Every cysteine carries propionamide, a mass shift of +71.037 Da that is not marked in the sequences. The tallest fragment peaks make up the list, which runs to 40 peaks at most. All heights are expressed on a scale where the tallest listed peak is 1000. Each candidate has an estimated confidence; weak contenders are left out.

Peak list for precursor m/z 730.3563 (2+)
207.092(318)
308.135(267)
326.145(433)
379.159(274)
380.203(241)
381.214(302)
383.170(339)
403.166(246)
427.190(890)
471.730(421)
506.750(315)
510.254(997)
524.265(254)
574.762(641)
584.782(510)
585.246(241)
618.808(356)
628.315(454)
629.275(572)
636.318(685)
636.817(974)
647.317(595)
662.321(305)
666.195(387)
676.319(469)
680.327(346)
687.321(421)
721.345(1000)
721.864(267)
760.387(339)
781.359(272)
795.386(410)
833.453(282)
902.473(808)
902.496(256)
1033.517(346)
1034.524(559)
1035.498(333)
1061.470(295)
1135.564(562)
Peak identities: 721.345 -> precursor-H2O++, 510.254 -> y4, 636.817 -> y11++ 13C, 427.190 -> b4, 902.473 -> y8, 636.318 -> y11++, 574.762 -> b11-H2O++, 647.317 -> y5, 629.275 -> b6, 326.145 -> b3, 795.386 -> b8-H2O, 1033.517 -> y9, 760.387 -> y6, 381.214 -> y3, 1061.470 -> b10-H2O, 308.135 -> b3-H2O
Possible identities:
1. TSHTMAAIHESFK - firm, 99%
Modifications: none; Chemical formula: C63H98N18O20S; Monoisotopic mass: 1458.6925 Da; Precursor error: +3.8 ppm; Intensity explained: 53%; Bonds covered: 9 of 12; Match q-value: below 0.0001; Stretches of unproven order: T1-S2, S11-K13

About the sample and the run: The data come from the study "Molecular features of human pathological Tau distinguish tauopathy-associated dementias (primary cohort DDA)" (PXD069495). Sampled organism(s): Homo sapiens. Sample details: material: cerebral cortex; clinical group: chronic traumatic encephalopathy; extract: sarkosyl-insoluble fraction. Cleaved with trypsin. Instrument | timsTOF Pro.